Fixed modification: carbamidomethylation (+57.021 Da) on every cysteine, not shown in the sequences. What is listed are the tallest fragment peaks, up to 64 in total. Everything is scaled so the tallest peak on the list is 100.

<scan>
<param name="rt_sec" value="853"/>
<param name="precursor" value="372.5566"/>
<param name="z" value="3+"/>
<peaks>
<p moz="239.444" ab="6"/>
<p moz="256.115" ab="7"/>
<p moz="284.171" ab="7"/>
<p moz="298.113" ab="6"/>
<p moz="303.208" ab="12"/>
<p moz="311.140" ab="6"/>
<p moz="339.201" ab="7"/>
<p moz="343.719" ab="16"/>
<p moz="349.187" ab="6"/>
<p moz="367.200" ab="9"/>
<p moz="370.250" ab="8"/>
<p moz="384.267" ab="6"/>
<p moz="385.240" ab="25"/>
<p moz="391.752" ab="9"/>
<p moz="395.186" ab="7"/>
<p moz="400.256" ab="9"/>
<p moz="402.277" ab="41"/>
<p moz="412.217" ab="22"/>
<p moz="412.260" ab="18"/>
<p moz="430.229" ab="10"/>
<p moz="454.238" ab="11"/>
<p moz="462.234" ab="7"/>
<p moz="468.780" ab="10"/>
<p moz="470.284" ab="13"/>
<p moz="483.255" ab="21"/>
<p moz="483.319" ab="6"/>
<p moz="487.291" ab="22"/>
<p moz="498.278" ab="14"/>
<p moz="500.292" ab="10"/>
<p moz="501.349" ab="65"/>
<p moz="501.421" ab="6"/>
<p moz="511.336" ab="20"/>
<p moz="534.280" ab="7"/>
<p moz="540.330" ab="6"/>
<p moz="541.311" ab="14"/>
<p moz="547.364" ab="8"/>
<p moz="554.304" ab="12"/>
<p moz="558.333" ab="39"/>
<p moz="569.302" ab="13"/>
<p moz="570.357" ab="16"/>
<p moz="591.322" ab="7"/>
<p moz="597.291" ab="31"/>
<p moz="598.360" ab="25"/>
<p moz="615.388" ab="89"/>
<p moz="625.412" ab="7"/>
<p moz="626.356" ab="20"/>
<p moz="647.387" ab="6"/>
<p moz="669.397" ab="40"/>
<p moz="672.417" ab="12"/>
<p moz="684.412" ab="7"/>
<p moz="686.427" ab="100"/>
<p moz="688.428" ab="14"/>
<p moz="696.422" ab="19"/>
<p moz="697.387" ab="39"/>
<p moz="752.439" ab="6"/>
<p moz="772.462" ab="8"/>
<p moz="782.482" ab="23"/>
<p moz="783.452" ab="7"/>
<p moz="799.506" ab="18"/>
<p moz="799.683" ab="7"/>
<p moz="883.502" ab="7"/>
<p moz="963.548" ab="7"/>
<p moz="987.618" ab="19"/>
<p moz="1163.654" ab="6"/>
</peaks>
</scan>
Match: QSTIANVVRK, high
Mods: none
Precursor mass error: +1.9 ppm
Cleavages seen: 6 of 9
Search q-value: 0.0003
Residues whose order the peaks leave open: Q1-T3, R9-K10
Explained peaks:
  303.208 y2
  343.719 y6++
  384.267 y3-H2O
  391.752 y7-NH3++
  400.256 y7++
  402.277 y3
  412.217 b4-H2O
  430.229 b4
  483.255 b5-H2O
  501.349 y4
  597.291 b6-H2O
  598.360 y5-NH3
  615.388 y5
  669.397 y6-NH3
  686.427 y6
  782.482 y7-NH3
  799.506 y7

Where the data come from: The proteins underwent trypsin digestion. Acquisition instrument: timsTOF Pro.